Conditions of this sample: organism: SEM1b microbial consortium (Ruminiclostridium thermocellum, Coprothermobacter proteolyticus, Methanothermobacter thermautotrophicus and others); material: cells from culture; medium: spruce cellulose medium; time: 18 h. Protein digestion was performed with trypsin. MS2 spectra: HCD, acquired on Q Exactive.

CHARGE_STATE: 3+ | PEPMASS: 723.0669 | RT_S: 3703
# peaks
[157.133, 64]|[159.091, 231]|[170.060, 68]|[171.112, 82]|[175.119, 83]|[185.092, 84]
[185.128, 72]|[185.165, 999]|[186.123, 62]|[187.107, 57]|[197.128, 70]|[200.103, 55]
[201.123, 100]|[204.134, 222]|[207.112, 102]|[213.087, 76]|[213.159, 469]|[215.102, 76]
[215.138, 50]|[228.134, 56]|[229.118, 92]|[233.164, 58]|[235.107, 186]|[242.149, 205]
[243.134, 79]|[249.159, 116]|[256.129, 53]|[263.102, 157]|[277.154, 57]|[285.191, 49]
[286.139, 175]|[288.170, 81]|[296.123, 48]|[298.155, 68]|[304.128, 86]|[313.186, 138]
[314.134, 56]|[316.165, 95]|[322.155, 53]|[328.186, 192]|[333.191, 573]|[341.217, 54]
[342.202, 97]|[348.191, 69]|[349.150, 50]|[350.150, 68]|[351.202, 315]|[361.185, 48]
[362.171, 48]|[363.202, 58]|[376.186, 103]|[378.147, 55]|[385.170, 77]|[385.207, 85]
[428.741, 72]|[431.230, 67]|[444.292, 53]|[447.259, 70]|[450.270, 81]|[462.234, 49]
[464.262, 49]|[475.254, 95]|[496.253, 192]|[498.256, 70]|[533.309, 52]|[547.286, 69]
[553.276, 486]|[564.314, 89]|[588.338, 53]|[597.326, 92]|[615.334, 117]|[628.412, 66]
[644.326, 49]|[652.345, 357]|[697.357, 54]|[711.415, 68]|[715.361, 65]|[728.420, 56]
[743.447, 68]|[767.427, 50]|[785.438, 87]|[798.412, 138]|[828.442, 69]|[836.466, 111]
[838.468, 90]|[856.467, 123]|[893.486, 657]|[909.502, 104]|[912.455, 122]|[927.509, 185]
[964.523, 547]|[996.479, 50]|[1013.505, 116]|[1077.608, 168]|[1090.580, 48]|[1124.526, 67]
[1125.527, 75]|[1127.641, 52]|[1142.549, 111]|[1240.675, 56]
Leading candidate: VIETTALGAAYLAGLAVGYWK
Assignment confidence: 99%
Could also be: -
Modifications: none
Monoisotopic mass: 2166.1725 Da
Precursor error: +2.9 ppm
Share of listed intensity explained: 60%
Cleavages seen: 14 of 20
Neutral mass: 2166.179 Da
Stretches of unproven order: V1-I2, T4-A6, L15-A16, W20-K21
What each peak is: int AL-CO 157.133; imm. W 159.091; int LG 171.112; int AL 185.128; a2 185.165; int GAA 200.103; int AY-CO 207.112; b2 213.159; int IE-CO 215.138; int AVG 228.134; int AY 235.107; int ALG 242.149; int IE 243.134; int YL-CO 249.159; int YL 277.154; int ALGA 313.186; y2-NH3 316.165; int YW-CO 322.155; y2 333.191; int GLAV 341.217; b3 342.202; int AYL 348.191; int YW 350.150; y3 496.253; y4 553.276; b6-H2O 597.326; b6 615.334; y5 652.345; b7 728.420; b8-H2O 767.427; b8 785.438; y7 836.466; b9-H2O 838.468; y8 893.486; b10-H2O 909.502; b10 927.509; y9 964.523; y10 1077.608; b11 1090.580; y11 1240.675